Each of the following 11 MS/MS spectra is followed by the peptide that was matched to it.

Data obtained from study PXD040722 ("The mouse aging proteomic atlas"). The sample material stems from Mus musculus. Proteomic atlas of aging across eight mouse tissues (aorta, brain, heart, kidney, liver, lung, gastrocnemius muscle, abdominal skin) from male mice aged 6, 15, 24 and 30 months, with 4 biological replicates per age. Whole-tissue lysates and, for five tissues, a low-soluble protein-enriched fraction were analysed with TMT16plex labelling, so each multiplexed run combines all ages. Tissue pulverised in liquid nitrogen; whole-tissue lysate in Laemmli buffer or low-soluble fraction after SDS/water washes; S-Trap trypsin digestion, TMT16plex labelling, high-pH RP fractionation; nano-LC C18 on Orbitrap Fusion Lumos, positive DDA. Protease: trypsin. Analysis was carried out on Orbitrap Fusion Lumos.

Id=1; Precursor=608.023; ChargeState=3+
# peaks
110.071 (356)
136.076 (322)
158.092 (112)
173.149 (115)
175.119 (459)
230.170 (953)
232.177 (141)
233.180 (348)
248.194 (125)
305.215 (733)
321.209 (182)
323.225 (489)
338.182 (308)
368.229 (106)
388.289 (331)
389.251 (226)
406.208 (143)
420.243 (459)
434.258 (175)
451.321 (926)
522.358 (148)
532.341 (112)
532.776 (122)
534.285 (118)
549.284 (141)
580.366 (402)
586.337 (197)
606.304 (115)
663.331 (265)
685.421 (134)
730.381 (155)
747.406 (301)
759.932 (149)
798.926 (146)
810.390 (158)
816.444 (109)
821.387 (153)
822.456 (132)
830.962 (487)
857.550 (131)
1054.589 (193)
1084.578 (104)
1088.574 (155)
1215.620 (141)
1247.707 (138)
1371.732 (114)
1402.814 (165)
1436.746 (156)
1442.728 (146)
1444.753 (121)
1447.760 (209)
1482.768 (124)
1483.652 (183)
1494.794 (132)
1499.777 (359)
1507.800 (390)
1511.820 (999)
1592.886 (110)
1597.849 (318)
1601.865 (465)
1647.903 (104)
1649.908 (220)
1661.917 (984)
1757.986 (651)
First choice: (tmtpro)-DNEFK(tmtpro)EK(tmtpro)
Conf.: confident
Assigned peaks: 451.321 [y1], 580.366 [y2], 1402.814 [y6], 420.243 [b1], 534.285 [b2], 663.331 [b3], 810.390 [b4], 1371.732 [b6], 305.215 [tag ion]

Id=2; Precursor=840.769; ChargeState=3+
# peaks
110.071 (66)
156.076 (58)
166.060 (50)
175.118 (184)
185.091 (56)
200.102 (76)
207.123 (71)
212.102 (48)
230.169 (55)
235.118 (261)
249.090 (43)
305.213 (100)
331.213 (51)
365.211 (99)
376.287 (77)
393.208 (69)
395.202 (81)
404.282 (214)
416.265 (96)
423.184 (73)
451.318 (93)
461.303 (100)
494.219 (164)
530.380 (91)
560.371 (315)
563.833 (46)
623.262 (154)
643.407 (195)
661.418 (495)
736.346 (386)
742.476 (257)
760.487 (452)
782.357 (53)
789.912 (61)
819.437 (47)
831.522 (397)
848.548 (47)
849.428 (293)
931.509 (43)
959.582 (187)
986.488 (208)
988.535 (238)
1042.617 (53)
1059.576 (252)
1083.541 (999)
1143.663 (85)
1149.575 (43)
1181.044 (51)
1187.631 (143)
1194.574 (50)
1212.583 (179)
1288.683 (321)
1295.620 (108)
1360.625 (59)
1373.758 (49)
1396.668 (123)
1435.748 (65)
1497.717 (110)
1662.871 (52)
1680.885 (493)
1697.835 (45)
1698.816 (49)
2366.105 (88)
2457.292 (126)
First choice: [+304.2071]-VGVTVAQTTM[+15.9949]EPHLLEAC[+45.9877]VR
Conf.: probable
Assigned peaks: 175.118 [y1], 423.184 [y3], 494.219 [y4], 623.262 [y5], 736.346 [y6], 849.428 [y7], 986.488 [y8], 1083.541 [y9], 1212.583 [y10], 404.282 [b1], 461.303 [b2], 560.371 [b3], 661.418 [b4], 760.487 [b5], 831.522 [b6], 959.582 [b7], 1194.574 [y10-H2O], 1295.620 [y11-CH4SO], 1396.668 [y12-CH4SO], 1497.717 [y13-CH4SO], 643.407 [b4-H2O], 742.476 [b5-H2O], 1042.617 [b8-H2O], 1143.663 [b9-H2O], 1373.758 [b11-CH4SO], 376.287 [a1], 819.437 [precursor-CH4SO^3+], 200.102 [AQ internal], 207.123 [PH-CO internal], 235.118 [PH internal], 249.090 [TM[+15.9949] internal], 110.071 [Imm-H], 305.213 [tag ion]

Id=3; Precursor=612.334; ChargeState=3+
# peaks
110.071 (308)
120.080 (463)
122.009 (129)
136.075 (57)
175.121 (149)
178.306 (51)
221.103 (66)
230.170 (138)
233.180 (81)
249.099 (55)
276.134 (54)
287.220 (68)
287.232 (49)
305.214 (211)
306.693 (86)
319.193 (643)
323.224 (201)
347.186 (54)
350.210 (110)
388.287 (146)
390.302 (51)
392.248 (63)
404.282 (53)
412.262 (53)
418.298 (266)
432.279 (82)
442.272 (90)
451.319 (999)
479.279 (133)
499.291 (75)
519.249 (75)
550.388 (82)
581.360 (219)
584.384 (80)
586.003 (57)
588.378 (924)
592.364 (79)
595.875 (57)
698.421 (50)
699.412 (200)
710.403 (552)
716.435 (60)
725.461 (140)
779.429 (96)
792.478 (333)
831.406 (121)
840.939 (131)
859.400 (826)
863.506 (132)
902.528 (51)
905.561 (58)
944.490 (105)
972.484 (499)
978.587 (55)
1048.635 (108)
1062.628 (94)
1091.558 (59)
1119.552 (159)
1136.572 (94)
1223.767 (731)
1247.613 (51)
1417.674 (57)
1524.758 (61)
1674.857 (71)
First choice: [+304.2071]-LYEC[+45.9877]LFQHK[+304.2071]
Conf.: probable
Assigned peaks: 451.319 [y1], 588.378 [y2], 716.435 [y3], 863.506 [y4], 418.298 [b1], 581.360 [b2], 710.403 [b3], 859.400 [b4], 972.484 [b5], 1119.552 [b6], 1247.613 [b7], 698.421 [y3-H2O], 699.412 [y3-NH3], 350.210 [y3-NH3^2+], 390.302 [a1], 831.406 [a4], 944.490 [a5], 1091.558 [a6], 276.134 [FQ internal], 110.071 [Imm-H], 120.080 [Imm-F], 136.075 [Imm-Y], 305.214 [tag ion]

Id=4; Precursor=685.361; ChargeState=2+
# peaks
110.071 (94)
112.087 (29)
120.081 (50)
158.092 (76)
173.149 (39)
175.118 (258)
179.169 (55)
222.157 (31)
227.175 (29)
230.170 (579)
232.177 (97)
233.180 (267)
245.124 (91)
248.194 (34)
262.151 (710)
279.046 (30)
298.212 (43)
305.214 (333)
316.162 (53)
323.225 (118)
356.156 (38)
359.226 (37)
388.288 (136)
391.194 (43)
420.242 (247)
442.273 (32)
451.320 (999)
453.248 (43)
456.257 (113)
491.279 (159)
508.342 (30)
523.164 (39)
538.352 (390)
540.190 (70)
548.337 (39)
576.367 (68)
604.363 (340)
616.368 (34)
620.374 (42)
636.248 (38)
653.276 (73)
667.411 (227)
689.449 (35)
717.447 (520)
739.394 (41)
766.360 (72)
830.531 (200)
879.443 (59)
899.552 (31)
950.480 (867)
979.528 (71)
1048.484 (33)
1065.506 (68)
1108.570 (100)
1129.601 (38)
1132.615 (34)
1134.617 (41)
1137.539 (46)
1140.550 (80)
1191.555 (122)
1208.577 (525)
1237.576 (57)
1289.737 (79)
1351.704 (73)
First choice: [+304.2071]-DALLLC[+45.9877]ESR
Conf.: probable
Assigned peaks: 175.118 [y1], 262.151 [y2], 391.194 [y3], 540.190 [y4], 653.276 [y5], 766.360 [y6], 879.443 [y7], 950.480 [y8], 420.242 [b1], 491.279 [b2], 604.363 [b3], 717.447 [b4], 830.531 [b5], 979.528 [b6], 1108.570 [b7], 158.092 [y1-NH3], 245.124 [y2-NH3], 523.164 [y4-NH3], 636.248 [y5-NH3], 576.367 [a3], 689.449 [a4], 227.175 [LL internal], 279.046 [C[+45.9877]E internal], 298.212 [ALL internal], 112.087 [Imm-R-NH3], 305.214 [tag ion]

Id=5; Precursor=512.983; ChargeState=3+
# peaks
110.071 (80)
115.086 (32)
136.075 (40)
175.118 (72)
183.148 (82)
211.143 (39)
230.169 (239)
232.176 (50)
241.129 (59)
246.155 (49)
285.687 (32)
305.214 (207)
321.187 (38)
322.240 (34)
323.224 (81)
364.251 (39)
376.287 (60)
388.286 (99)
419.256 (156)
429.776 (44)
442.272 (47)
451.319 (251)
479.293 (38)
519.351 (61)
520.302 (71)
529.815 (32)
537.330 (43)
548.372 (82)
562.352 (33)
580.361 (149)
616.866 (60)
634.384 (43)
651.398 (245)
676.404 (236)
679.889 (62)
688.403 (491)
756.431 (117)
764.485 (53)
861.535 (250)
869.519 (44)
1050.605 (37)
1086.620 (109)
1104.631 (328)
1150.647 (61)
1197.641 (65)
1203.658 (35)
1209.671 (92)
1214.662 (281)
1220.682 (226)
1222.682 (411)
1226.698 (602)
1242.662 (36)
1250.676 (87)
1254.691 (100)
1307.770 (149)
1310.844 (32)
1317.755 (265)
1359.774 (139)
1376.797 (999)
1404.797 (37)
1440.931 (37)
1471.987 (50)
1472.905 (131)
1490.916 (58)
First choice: (tmtpro)-NTRPLAEK(tmtpro)
Conf.: confident
Assigned peaks: 451.319 [y1], 580.361 [y2], 651.398 [y3], 764.485 [y4], 861.535 [y5], 419.256 [b1], 520.302 [b2], 676.404 [b3], 479.293 [b6^2+], 1086.620 [b7], 562.352 [y2-H2O], 756.431 [b4-NH3], 869.519 [b5-NH3], 305.214 [tag ion]

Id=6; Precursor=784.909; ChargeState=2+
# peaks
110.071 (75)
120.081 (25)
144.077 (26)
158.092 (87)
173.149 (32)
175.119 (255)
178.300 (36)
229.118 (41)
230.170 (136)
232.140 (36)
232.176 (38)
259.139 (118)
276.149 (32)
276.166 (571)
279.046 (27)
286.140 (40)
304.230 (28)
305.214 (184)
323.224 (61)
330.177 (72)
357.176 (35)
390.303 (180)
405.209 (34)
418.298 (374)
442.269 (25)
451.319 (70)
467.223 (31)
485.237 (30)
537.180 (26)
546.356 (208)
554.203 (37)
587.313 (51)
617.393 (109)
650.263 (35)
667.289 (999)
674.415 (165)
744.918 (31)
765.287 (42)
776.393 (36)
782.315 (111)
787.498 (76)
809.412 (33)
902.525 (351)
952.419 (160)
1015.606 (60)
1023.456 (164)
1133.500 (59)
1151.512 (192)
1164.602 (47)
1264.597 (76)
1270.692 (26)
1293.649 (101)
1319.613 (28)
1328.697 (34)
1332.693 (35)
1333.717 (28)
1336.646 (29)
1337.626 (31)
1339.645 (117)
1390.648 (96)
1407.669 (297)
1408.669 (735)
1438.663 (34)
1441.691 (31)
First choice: [+304.2071]-LQAGIDLC[+45.9877]ETR
Conf.: probable
Assigned peaks: 175.119 [y1], 276.166 [y2], 405.209 [y3], 554.203 [y4], 667.289 [y5], 782.315 [y6], 952.419 [y8], 1023.456 [y9], 1151.512 [y10], 418.298 [b1], 546.356 [b2], 617.393 [b3], 674.415 [b4], 787.498 [b5], 902.525 [b6], 1015.606 [b7], 1164.602 [b8], 1293.649 [b9], 158.092 [y1-NH3], 259.139 [y2-NH3], 537.180 [y4-NH3], 650.263 [y5-NH3], 765.287 [y6-NH3], 1133.500 [y10-H2O], 390.303 [a1], 776.393 [precursor-NH3^2+], 229.118 [ID internal], 279.046 [C[+45.9877]E internal], 286.140 [GID internal], 357.176 [AGID internal], 305.214 [tag ion]

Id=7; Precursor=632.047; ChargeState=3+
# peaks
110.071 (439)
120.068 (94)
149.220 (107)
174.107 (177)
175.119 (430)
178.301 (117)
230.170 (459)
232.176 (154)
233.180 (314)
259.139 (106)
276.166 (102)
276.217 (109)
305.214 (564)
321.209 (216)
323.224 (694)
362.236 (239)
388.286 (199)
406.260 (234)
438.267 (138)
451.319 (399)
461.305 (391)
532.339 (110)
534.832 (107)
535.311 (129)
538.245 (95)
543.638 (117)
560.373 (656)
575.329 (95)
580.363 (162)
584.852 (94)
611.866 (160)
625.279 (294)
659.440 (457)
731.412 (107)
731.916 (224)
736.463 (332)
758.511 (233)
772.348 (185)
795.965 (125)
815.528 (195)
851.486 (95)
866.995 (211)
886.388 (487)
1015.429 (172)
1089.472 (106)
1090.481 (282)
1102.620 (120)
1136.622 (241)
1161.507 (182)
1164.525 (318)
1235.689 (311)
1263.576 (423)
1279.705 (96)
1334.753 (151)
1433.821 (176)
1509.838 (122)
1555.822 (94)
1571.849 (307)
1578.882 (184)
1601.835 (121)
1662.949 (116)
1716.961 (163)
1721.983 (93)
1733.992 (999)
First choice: (tmtpro)-GVVVVGVEDREK(tmtpro)
Conf.: confident
Assigned peaks: 451.319 [y1], 580.363 [y2], 736.463 [y3], 851.486 [y4], 1136.622 [y7], 1235.689 [y8], 1334.753 [y9], 1433.821 [y10], 362.236 [b1], 461.305 [b2], 560.373 [b3], 659.440 [b4], 758.511 [b5], 815.528 [b6], 305.214 [tag ion]

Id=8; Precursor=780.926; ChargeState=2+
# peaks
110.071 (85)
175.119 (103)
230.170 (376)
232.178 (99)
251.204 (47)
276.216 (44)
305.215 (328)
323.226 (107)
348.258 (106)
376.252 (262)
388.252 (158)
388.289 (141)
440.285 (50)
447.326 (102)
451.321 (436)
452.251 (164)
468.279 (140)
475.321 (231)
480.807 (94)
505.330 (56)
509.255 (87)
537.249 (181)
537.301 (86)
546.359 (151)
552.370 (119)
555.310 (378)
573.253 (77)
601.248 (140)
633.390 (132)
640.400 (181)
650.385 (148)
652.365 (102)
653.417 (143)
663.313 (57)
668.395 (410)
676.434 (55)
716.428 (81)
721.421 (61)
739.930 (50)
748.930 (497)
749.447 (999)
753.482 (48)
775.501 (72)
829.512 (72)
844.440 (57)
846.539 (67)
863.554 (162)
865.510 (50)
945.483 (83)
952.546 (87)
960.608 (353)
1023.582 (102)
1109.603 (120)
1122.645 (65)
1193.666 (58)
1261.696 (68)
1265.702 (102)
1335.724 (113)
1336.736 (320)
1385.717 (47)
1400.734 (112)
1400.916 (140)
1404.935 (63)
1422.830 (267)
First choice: [+304.2071]-M[+15.9949]C[+45.9877]PPLTTK[+304.2071]
Conf.: probable
Assigned peaks: 451.321 [y1], 552.370 [y2], 653.417 [y3], 863.554 [y5], 960.608 [y6], 480.807 [y6^2+], 1109.603 [y7], 555.310 [y7^2+], 452.251 [b1], 601.248 [b2], 537.249 [b2-CH4SO], 844.440 [b5-CH4SO], 945.483 [b6-CH4SO], 573.253 [a2], 748.930 [precursor-CH4SO^2+], 305.215 [tag ion]

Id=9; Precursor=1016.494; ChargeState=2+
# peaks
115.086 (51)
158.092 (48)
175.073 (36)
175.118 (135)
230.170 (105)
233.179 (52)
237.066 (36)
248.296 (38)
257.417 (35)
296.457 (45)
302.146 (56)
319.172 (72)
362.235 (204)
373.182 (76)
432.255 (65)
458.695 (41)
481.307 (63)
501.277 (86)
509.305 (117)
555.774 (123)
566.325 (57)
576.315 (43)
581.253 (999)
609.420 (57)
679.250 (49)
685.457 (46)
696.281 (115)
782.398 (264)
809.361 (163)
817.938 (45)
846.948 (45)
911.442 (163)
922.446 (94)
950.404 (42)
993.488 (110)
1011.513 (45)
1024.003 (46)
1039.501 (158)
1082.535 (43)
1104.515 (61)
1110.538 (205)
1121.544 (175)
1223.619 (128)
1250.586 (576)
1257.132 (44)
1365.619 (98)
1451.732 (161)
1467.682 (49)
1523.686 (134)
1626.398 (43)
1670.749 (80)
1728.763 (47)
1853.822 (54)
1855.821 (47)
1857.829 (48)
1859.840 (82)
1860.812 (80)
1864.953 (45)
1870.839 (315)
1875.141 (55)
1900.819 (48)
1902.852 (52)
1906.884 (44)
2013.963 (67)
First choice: [+304.2071]-GFGTDEQAIIDC[+45.9877]LGSR
Conf.: probable
Assigned peaks: 175.118 [y1], 319.172 [y3], 432.255 [y4], 581.253 [y5], 696.281 [y6], 809.361 [y7], 922.446 [y8], 993.488 [y9], 1121.544 [y10], 1250.586 [y11], 1365.619 [y12], 1523.686 [y14], 1670.749 [y15], 362.235 [b1], 509.305 [b2], 566.325 [b3], 782.398 [b5], 911.442 [b6], 1039.501 [b7], 1110.538 [b8], 1223.619 [b9], 1451.732 [b11], 158.092 [y1-NH3], 302.146 [y3-NH3], 679.250 [y6-NH3], 1104.515 [y10-NH3], 481.307 [a2]

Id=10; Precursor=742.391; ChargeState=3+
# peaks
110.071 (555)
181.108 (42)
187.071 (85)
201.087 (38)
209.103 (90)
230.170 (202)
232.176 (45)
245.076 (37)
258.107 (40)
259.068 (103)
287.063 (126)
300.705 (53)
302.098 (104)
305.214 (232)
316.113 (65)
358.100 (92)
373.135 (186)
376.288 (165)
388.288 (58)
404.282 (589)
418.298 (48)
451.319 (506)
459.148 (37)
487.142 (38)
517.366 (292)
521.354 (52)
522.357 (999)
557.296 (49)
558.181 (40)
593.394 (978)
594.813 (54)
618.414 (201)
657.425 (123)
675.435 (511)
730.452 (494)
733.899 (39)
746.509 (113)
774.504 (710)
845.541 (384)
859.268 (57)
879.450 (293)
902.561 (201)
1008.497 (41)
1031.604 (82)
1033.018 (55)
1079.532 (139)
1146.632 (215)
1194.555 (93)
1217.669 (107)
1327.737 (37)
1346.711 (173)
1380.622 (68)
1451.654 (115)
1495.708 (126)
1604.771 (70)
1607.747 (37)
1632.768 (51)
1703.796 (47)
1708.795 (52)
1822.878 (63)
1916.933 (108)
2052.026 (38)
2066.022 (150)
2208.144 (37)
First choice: [+304.2071]-VLTGVAGEDAEC[+45.9877]HAAK[+304.2071]
Conf.: probable
Assigned peaks: 451.319 [y1], 522.357 [y2], 593.394 [y3], 730.452 [y4], 879.450 [y5], 1008.497 [y6], 1079.532 [y7], 1194.555 [y8], 1380.622 [y10], 1451.654 [y11], 1607.747 [y13], 1708.795 [y14], 404.282 [b1], 517.366 [b2], 618.414 [b3], 675.435 [b4], 774.504 [b5], 845.541 [b6], 902.561 [b7], 1031.604 [b8], 1146.632 [b9], 1217.669 [b10], 1346.711 [b11], 1495.708 [b12], 1632.768 [b13], 1703.796 [b14], 657.425 [b4-H2O], 376.288 [a1], 746.509 [a5], 1604.771 [a13], 181.108 [HA-CO internal], 187.071 [GE internal], 201.087 [AE internal], 209.103 [HA internal], 245.076 [ED internal], 258.107 [AGE internal], 259.068 [C[+45.9877]H-CO internal], 287.063 [C[+45.9877]H internal], 302.098 [GED internal], 316.113 [EDA internal], 358.100 [C[+45.9877]HA internal], 373.135 [AGED internal], 487.142 [AEC[+45.9877]H internal], 110.071 [Imm-H], 305.214 [tag ion]

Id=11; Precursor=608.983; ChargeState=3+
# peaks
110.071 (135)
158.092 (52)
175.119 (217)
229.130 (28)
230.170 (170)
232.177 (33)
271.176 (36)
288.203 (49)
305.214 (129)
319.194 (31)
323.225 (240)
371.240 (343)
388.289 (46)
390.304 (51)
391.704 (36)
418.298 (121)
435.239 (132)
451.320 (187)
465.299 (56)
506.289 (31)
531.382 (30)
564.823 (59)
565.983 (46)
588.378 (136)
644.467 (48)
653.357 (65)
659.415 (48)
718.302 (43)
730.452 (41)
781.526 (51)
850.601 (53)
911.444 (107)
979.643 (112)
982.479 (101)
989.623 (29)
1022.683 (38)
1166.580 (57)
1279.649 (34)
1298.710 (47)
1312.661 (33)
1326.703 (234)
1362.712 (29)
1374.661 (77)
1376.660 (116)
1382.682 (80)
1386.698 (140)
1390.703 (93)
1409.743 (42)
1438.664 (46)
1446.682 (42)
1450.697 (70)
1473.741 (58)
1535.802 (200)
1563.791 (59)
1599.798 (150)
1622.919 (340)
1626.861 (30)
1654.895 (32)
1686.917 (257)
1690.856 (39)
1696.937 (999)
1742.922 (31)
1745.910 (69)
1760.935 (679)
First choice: [+304.2071]-LK[+304.2071]EC[+45.9877]M[+15.9949]DM[+15.9949]LR
Conf.: probable
Assigned peaks: 175.119 [y1], 288.203 [y2], 435.239 [y3], 418.298 [b1], 850.601 [b2], 979.643 [b3], 564.823 [b4^2+], 1390.703 [b6], 158.092 [y1-NH3], 271.176 [y2-NH3], 371.240 [y3-CH4SO], 1326.703 [b6-CH4SO], 1473.741 [b7-CH4SO], 390.304 [a1], 1362.712 [a6], 305.214 [tag ion]